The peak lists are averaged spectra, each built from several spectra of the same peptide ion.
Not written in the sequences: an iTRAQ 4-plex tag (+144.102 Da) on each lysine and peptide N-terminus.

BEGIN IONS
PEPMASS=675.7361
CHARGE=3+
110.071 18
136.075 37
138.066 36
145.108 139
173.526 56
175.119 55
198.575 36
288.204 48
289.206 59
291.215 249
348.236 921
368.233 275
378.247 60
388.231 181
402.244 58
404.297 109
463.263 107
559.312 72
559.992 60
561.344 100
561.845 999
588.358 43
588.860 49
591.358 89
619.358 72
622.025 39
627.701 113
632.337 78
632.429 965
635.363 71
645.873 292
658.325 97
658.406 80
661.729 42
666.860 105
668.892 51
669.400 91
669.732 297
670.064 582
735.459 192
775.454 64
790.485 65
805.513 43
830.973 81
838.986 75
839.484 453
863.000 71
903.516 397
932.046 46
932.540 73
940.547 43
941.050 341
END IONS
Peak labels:
| m/z | ion |
|---|---|
| 291.215 | y1+ |
| 348.236 | y2+ |
| 463.263 | y3+ |
| 735.459 | y4+ |
| 368.233 | y4++ |
| 561.845 | y6++ |
| 619.358 | y7++ |
| 668.892 | y8++ |
| 863.000 | y11++ |
| 903.516 | b6+ |
| 588.358 | b7++ |
| 645.873 | b8++ |
| 839.484 | b10++ |
| 559.312 | b3-NH3+ |
| 830.973 | b10-NH3++ |
| 669.732 | precursor-H2O+++ |
| 670.064 | precursor-NH3+++ |
| 388.231 | DK internal |
| 775.454 | DKDK internal |
| 145.108 | tag ion |
| 588.860 | b7++ iso1 |
Peptide call: RFQIVDKDKDGK
P(correct): 99%
Formula: C79[13C]12H153N23[15N]4O24
Intensity explained: 64%
Protein: Endoplasmic reticulum-resident calcium binding protein (ERC, Q8IIR7)
Species: Plasmodium falciparum

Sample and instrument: The analysed material came from Plasmodium falciparum. Dissociation method: HCD.